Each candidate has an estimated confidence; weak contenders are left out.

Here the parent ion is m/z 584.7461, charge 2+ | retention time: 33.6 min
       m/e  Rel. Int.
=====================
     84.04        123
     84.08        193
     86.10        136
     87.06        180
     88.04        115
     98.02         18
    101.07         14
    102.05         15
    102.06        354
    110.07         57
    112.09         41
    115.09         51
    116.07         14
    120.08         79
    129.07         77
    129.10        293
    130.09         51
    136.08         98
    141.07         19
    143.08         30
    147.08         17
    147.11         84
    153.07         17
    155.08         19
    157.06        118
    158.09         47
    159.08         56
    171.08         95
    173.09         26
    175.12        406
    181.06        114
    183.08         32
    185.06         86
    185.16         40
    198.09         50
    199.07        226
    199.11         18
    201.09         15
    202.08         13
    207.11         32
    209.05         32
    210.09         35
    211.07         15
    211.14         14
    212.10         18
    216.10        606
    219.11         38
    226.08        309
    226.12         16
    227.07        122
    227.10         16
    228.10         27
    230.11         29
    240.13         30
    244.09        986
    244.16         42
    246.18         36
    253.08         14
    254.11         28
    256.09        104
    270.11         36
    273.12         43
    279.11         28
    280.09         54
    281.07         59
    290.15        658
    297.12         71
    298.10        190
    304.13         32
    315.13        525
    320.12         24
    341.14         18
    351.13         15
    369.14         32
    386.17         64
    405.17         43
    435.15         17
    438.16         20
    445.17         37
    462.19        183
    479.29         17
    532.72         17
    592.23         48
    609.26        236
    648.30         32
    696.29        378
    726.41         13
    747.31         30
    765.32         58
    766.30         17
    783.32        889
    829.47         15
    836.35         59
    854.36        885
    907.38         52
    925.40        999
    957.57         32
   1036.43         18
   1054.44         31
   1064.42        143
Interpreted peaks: 84.04: immonium E-H2O, 87.06: a1, 88.04: immonium D, 102.06: immonium E, 112.09: immonium R-NH3, 115.09: int. AA-CO, 120.08: immonium F, 141.07: int. AS-H2O, 143.08: int. AA, 158.09: y1-NH3, 159.08: int. AS, 173.09: int. EA-CO, 175.12: y1, 183.08: int. EA-H2O, 201.09: int. EA, 212.10: int. AAS-H2O, 216.10: a2, 226.08: b2-H2O, 227.07: b2-NH3, 230.11: int. AAS, 244.09: b2, 273.12: y2-NH3, 290.15: y2, 297.12: b3-H2O, 298.10: b3-NH3, 315.13: b3, 320.12: int. FGD, 369.14: b4-NH3, 386.17: b4, 405.17: y3, 445.17: y4-NH3, 462.19: y4, 592.23: y5-NH3, 609.26: y5, 696.29: y6, 765.32: y7-H2O, 766.30: y7-NH3, 783.32: y7, 836.35: y8-H2O, 854.36: y8, 907.38: y9-H2O, 925.40: y9, 1036.43: y10-H2O, 1054.44: y10
Sequence: NEAASSFGDDR 99%
Formula: C46H69N15O21
Monoisotopic mass: 1167.4792 Da
Error: -1.4 ppm
Matched intensity: 76%
Backbone bonds with an ion: 10 of 10
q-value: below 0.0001
Order not shown by the fragments: none

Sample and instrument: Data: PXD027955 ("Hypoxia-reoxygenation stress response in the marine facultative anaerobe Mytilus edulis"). Material from Mytilus edulis was analysed. Sample conditions: material: digestive gland mitochondria; extract: phosphoprotein enrichment; treatment: normoxic control. Enzyme: trypsin. Mass spectrometer: Q Exactive.